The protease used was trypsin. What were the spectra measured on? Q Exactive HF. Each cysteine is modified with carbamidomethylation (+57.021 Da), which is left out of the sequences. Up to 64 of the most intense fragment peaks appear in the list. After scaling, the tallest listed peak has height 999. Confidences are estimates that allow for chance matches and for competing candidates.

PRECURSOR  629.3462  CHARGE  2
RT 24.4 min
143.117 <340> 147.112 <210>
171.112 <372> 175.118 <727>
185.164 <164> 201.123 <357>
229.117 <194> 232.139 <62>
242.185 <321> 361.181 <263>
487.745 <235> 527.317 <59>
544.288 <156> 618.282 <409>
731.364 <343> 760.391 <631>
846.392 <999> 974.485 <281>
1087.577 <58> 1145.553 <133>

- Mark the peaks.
  143.117 -> a2+, 171.112 -> b2+, 175.118 -> y1+, 201.123 -> internal-DI-CO, 229.117 -> internal-DI, 232.139 -> y2+, 242.185 -> internal-LK, 361.181 -> y3+, 487.745 -> y9++, 527.317 -> b5+, 544.288 -> y10++, 618.282 -> y6+, 731.364 -> y7+, 846.392 -> y8+, 974.485 -> y9+, 1087.577 -> y10+

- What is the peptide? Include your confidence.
  1. AVLKDIAADEGR: 99%

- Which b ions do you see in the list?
  b2 and b5.

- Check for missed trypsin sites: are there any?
  missed=1; after K4.

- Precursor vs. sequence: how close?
  Calculation gives m/z 629.3435, hence an error of +4.3 ppm.